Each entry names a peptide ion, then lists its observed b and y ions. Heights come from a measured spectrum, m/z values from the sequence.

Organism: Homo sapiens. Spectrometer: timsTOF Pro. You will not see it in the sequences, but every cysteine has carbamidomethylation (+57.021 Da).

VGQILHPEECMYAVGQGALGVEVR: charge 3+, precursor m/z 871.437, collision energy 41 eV
ion at 274.187, 89 y2+; ion at 403.230, 27 y3+; ion at 511.324, 32 b5+
ion at 559.320, 58 y5+; ion at 578.328, 66 y12++; ion at 582.279, 59 b10++
ion at 647.800, 89 b11++; ion at 648.383, 47 b6+; ion at 672.404, 43 y6+
ion at 743.441, 12 y7+; ion at 745.436, 67 b7+; ion at 764.850, 71 b13++
ion at 800.462, 90 y8+; ion at 906.924, 32 b16++; ion at 928.521, 35 y9+
ion at 985.543, 46 y10+; ion at 1003.521, 46 b9+; ion at 1051.493, 27 y19++
ion at 1084.611, 100 y11+; ion at 1105.540, 45 b21++; ion at 1155.648, 47 y12+
ion at 1163.551, 5 b10+; ion at 1294.592, 11 b11+; ion at 1318.711, 40 y13+
ion at 1457.655, 32 b12+; ion at 1528.692, 24 b13+

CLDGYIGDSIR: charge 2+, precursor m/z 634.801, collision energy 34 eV
ion at 375.235, 27 y3+; ion at 389.149, 46 b3+; ion at 446.170, 47 b4+
ion at 490.262, 6 y4+; ion at 547.283, 83 y5+; ion at 609.234, 50 b5+
ion at 660.367, 22 y6+; ion at 722.318, 60 b6+; ion at 823.431, 25 y7+
ion at 880.452, 100 y8+; ion at 995.479, 64 y9+; ion at 1108.563, 33 y10+

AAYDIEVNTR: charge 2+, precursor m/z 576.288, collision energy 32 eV
ion at 390.210, 26 y3+; ion at 421.172, 25 b4+; ion at 489.278, 29 y4+
ion at 618.321, 100 y5+; ion at 731.405, 63 y6+; ion at 846.432, 71 y7+
ion at 1009.495, 11 y8+; ion at 1080.532, 13 y9+

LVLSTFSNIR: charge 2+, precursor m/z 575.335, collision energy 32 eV
ion at 288.203, 29 y2+; ion at 326.244, 35 b3+; ion at 402.246, 31 y3+
ion at 489.278, 29 y4+; ion at 636.346, 29 y5+; ion at 737.394, 63 y6+
ion at 824.426, 100 y7+; ion at 937.510, 59 y8+; ion at 1036.579, 29 y9+

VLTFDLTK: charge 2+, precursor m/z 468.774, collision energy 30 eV
ion at 248.160, 39 y2+; ion at 476.271, 39 y4+; ion at 623.340, 37 y5+
ion at 724.388, 100 y6+; ion at 837.472, 40 y7+

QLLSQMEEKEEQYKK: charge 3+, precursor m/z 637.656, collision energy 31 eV
ion at 438.271, 61 y3+; ion at 541.280, 80 y8++; ion at 671.321, 68 y10++
ion at 673.319, 58 b11++; ion at 778.867, 100 y12++; ion at 824.415, 67 y6+
ion at 835.409, 98 y13++; ion at 952.510, 70 y7+; ion at 1081.552, 16 y8+
ion at 1210.595, 31 y9+

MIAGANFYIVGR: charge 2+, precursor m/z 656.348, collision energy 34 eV
ion at 232.140, 8 y2+; ion at 245.132, 23 b2+; ion at 316.169, 10 b3+
ion at 331.209, 9 y3+; ion at 373.190, 12 b4+; ion at 444.228, 12 b5+
ion at 444.293, 17 y4+; ion at 558.270, 11 b6+; ion at 607.356, 41 y5+
ion at 705.339, 8 b7+; ion at 754.425, 30 y6+; ion at 868.402, 5 b8+
ion at 868.468, 39 y7+; ion at 939.505, 13 y8+; ion at 981.486, 5 b9+
ion at 996.526, 27 y9+; ion at 1067.563, 100 y10+; ion at 1180.647, 10 y11+

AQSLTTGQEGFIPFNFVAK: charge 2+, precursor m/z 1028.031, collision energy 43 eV
ion at 464.287, 56 y4+; ion at 578.330, 100 y5+; ion at 725.398, 65 y6+
ion at 787.394, 89 b8+; ion at 822.451, 57 y7+; ion at 916.437, 91 b9+
ion at 935.535, 25 y8+; ion at 1120.527, 72 b11+; ion at 1139.625, 38 y10+
ion at 1268.667, 30 y11+

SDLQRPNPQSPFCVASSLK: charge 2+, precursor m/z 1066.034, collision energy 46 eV
ion at 347.229, 28 y3+; ion at 434.261, 82 y4+; ion at 600.310, 62 b5+
ion at 697.363, 100 b6+; ion at 764.397, 84 y7+; ion at 811.406, 78 b7+
ion at 1008.518, 88 y9+; ion at 1036.517, 62 b9+

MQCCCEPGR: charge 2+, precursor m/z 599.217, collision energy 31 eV
ion at 329.193, 52 y3+; ion at 458.236, 66 y4+; ion at 618.266, 87 y5+
ion at 740.198, 80 b5+; ion at 778.297, 100 y6+; ion at 938.328, 64 y7+
ion at 1066.386, 57 y8+

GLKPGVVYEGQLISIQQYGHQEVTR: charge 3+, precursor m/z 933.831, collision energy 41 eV
ion at 276.167, 18 y2+; ion at 299.208, 33 b3+; ion at 375.235, 22 y3+
ion at 385.201, 35 y6++; ion at 396.261, 29 b4+; ion at 413.712, 39 y7++
ion at 453.282, 28 b5+; ion at 472.266, 31 b9++; ion at 495.244, 54 y8++
ion at 504.278, 24 y4+; ion at 552.350, 33 b6+; ion at 559.273, 38 y9++
ion at 564.806, 28 b11++; ion at 621.348, 34 b12++; ion at 623.302, 52 y10++
ion at 632.336, 32 y5+; ion at 651.419, 29 b7+; ion at 677.890, 13 b13++
ion at 679.844, 52 y11++; ion at 721.406, 34 b14++; ion at 723.360, 48 y12++
ion at 769.395, 24 y6+; ion at 779.902, 18 y13++; ion at 814.482, 17 b8+
ion at 826.417, 71 y7+; ion at 836.444, 31 y14++; ion at 841.977, 19 b16++
ion at 900.474, 26 y15++; ion at 906.007, 27 b17++; ion at 928.984, 48 y16++
ion at 943.525, 23 b9+; ion at 987.538, 12 b18++; ion at 989.480, 71 y8+
ion at 993.506, 28 y17++; ion at 1000.546, 28 b10+; ion at 1075.037, 62 y18++
ion at 1084.579, 19 b20++; ion at 1117.538, 60 y9+; ion at 1124.572, 65 y19++
ion at 1128.605, 16 b11+; ion at 1148.608, 22 b21++; ion at 1174.106, 16 y20++
ion at 1202.616, 45 y21++; ion at 1213.129, 14 b22++; ion at 1241.689, 21 b12+
ion at 1245.597, 43 y10+; ion at 1251.143, 100 y22++; ion at 1262.663, 22 b23++
ion at 1313.187, 29 b24++; ion at 1315.190, 12 y23++; ion at 1354.773, 19 b13+
ion at 1358.681, 12 y11+; ion at 1441.805, 16 b14+; ion at 1445.713, 14 y12+
ion at 1554.889, 17 b15+; ion at 1558.797, 19 y13+; ion at 1671.881, 18 y14+

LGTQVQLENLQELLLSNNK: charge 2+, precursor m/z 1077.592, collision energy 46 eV
ion at 272.160, 87 b3+; ion at 400.219, 42 b4+; ion at 462.231, 67 y4+
ion at 499.287, 40 b5+; ion at 575.315, 80 y5+; ion at 627.346, 88 b6+
ion at 688.399, 57 y6+; ion at 740.430, 100 b7+; ion at 801.483, 36 y7+
ion at 930.525, 46 y8+; ion at 983.516, 60 b9+; ion at 1058.584, 24 y9+
ion at 1285.711, 65 y11+; ion at 1414.754, 48 y12+; ion at 1466.785, 9 b13+
ion at 1527.838, 47 y13+

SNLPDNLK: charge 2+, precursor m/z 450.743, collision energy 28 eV
ion at 315.166, 42 b3+; ion at 374.240, 33 y3+; ion at 412.219, 35 b4+
ion at 489.267, 38 y4+; ion at 586.320, 100 y5+; ion at 699.404, 29 y6+